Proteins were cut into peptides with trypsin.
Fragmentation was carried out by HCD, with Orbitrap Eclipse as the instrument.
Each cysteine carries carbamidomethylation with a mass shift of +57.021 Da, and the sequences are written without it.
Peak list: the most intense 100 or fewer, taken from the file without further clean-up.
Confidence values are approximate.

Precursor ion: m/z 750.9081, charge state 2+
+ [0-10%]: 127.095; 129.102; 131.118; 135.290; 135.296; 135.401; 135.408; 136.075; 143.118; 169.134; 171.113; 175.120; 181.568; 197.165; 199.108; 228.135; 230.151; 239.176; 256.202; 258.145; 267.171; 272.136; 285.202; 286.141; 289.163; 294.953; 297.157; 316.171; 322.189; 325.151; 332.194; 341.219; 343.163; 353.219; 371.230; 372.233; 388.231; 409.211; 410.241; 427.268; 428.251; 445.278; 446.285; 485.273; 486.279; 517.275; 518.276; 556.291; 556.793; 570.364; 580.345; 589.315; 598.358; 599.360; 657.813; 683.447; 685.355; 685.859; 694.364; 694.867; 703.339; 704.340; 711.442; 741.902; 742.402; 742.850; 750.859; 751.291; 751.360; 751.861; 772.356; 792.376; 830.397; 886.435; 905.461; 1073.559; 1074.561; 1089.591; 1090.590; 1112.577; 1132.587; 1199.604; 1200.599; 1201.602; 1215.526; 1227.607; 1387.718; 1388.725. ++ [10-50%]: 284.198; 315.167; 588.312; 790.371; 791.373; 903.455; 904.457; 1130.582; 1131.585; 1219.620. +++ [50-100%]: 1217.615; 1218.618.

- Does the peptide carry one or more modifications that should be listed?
  Yes. The peptide carries the following: acetylation on K2 and acetylation on K5.

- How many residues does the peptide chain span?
  Peptide length = 13 residues.

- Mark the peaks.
  175.120 = y1 +R, 289.163 = y2 +N, 388.231 = y3 +V, 517.275 = y4 +E, 588.312 = y5 +A, 703.339 = y6 +D, 790.371 = y7 +S, 903.455 = y8 +I, 1073.559 = y9 +K(+42.01), 1130.582 = y10 +G, 1217.615 = y11 +S, 1387.718 = y12 +K(+42.01), 694.364 = y12^2+, 284.198 = b2 +IK(+42.01), 371.230 = b3 +S, 428.251 = b4 +G, 598.358 = b5 +K(+42.01), 711.442 = b6 +I, 272.136 = y2-NH3, 772.356 = y7-H2O, 886.435 = y8-NH3, 1112.577 = y10-H2O, 1199.604 = y11-H2O, 1200.599 = y11-NH3, 685.355 = y12-H2O^2+, 267.171 = b2-NH3, 353.219 = b3-H2O, 410.241 = b4-H2O, 580.345 = b5-H2O, 256.202 = a2, 570.364 = a5, 683.447 = a6, 741.902 = precursor-H2O^2+, 228.135 = internal GK(+42.01), 230.151 = internal K(+42.01)S-CO, 258.145 = internal K(+42.01)S, 297.157 = internal K(+42.01)SG-H2O, 315.167 = internal K(+42.01)SG, 325.151 = internal EVN-H2O, 341.219 = internal GK(+42.01)I, 343.163 = internal EVN, 485.273 = internal K(+42.01)SGK(+42.01), 143.118 = Imm-K(ac), 285.202 = b2 isotope, 316.171 = internal K(+42.01)SG isotope, 372.233 = b3 isotope, 486.279 = internal K(+42.01)SGK(+42.01) isotope, 518.276 = y4 isotope, 589.315 = y5 isotope, 599.360 = b5 isotope, 685.859 = y12-H2O^2+ isotope, 694.867 = y12^2+ isotope, 704.340 = y6 isotope, 742.402 = precursor-H2O^2+ isotope, 791.373 = y7 isotope, 792.376 = y7 2nd isotope, 904.457 = y8 isotope, 905.461 = y8 2nd isotope, 1074.561 = y9 isotope, 1131.585 = y10 isotope, 1132.587 = y10 2nd isotope, 1201.602 = y11-NH3 isotope, 1218.618 = y11 isotope, 1219.620 = y11 2nd isotope, 1388.725 = y12 isotope

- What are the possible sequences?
  IK(+42.01)SGK(+42.01)ISDAEVNR
Est. probability: 90%
Other candidates: none close

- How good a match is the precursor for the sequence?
  The theoretical value, m/z 750.9045, yields a relative error of +4.8 ppm.

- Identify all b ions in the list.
  b2, b3, b4, b5 and b6.

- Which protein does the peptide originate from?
  Mitochondrial-processing peptidase subunit beta (MAS1, P10507), residues 363 to 375.